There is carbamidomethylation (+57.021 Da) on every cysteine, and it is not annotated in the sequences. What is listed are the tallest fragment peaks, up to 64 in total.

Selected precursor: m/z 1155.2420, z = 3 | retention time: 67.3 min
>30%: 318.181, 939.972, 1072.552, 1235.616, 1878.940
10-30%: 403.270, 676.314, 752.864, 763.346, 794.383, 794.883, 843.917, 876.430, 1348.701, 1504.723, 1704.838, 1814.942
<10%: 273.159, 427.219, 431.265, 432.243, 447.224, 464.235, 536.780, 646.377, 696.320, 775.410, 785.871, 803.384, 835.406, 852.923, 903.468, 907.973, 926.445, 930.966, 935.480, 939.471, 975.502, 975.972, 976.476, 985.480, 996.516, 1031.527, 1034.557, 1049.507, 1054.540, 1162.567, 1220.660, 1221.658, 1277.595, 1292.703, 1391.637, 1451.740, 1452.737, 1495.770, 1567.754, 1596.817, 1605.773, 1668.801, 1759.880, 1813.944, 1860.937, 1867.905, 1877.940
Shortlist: {"RIEQTFQQMDNITVYTFLYPVLSPDSETK": 0.99}
Modifications: none
Theoretical neutral mass: 3462.7017 Da
Mass error: +0.7 ppm
Explained intensity: 62%
Backbone bonds with an ion: 19 of 28
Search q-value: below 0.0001
Order not fixed by the main ion series: R1-F6, P24-D25, S26-K29
Peak annotations: 464.235 [y4]; 536.780 [y10 2+]; 676.314 [y6]; 696.320 [b11 2+]; 752.864 [b12 2+]; 763.346 [y7]; 775.410 [b6]; 794.383 [b13-H2O 2+]; 794.883 [b13-NH3 2+]; 803.384 [b13 2+]; 843.917 [b14-H2O 2+]; 852.923 [b14 2+]; 876.430 [y8]; 903.468 [b7]; 975.502 [y9]; 975.972 [b16-H2O 2+]; 976.476 [b16-H2O 2+ 13C]; 1031.527 [b8]; 1049.507 [b17-H2O 2+]; 1054.540 [y10-H2O]; 1072.552 [y10]; 1162.567 [b9]; 1235.616 [y11]; 1277.595 [b10]; 1348.701 [y12]; 1391.637 [b11]; 1495.770 [y13]; 1504.723 [b12]; 1596.817 [y14]; 1605.773 [b13]; 1704.838 [b14]; 1759.880 [y15]; 1867.905 [b15]

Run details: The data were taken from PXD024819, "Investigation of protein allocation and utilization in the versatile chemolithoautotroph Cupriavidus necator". Sample organism: Cupriavidus necator H16. The sample was digested using trypsin. Mass spectrometer: Q Exactive HF. Fragmentation method: HCD.